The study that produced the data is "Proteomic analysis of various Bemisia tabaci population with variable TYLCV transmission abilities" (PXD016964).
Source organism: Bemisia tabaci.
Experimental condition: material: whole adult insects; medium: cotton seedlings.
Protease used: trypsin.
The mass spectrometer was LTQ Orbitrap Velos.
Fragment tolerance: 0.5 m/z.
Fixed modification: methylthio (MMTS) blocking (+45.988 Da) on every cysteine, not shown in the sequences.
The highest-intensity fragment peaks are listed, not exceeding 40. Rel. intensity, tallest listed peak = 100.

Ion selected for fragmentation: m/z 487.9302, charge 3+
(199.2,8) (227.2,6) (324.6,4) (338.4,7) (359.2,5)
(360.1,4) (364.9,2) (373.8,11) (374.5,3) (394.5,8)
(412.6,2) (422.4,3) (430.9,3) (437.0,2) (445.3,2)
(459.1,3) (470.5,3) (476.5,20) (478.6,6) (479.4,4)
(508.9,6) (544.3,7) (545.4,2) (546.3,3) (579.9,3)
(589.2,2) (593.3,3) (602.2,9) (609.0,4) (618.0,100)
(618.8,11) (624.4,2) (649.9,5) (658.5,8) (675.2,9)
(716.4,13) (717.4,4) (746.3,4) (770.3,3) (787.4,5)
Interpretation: LREFEANNDLLK, 99%
PTMs: none
Chemical formula: C64H104N18O21
Monoisotopic mass: 1460.7623 Da
Bonds covered: 3 of 11
Organism: Bemisia tabaci
Residues whose order the peaks leave open: L1-F4, N7-K12
Peak labels: b6++ (373.8) | b4 (546.3) | y5 or b10++ (602.2) | b5 or y11++ (675.2) | y6 (716.4) | y6 13C (717.4) | b6 (746.3) | y7-NH3 (770.3) | y7 (787.4)